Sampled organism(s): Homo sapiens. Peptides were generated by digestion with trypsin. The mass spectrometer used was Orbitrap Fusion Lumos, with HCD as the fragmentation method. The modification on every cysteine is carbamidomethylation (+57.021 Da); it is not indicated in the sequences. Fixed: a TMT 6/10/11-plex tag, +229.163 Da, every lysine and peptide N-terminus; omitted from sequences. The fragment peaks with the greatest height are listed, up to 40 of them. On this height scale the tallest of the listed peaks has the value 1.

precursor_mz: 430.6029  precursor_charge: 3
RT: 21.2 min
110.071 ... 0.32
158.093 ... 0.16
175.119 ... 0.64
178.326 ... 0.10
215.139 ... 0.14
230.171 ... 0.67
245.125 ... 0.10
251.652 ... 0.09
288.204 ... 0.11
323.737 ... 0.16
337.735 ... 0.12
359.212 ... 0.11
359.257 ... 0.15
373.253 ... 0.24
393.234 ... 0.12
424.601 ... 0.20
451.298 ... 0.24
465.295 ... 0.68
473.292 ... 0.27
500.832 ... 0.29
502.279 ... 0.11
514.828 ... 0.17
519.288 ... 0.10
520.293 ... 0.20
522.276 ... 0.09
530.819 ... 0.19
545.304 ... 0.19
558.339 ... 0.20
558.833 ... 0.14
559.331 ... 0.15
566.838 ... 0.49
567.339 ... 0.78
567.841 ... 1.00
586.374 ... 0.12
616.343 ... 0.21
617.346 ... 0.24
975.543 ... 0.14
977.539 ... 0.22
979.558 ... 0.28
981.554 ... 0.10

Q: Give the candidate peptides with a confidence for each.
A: SKAPSVSR [0.99]

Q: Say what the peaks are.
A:
158.09: y1-NH3
175.12: y1
230.17: tag ion
245.13: y2-NH3
337.74: b2^2
373.25: b3^2
424.60: parent-H2O^3
465.30: b5^2
514.83: b6^2
545.30: y5
558.34: b7^2
616.34: y6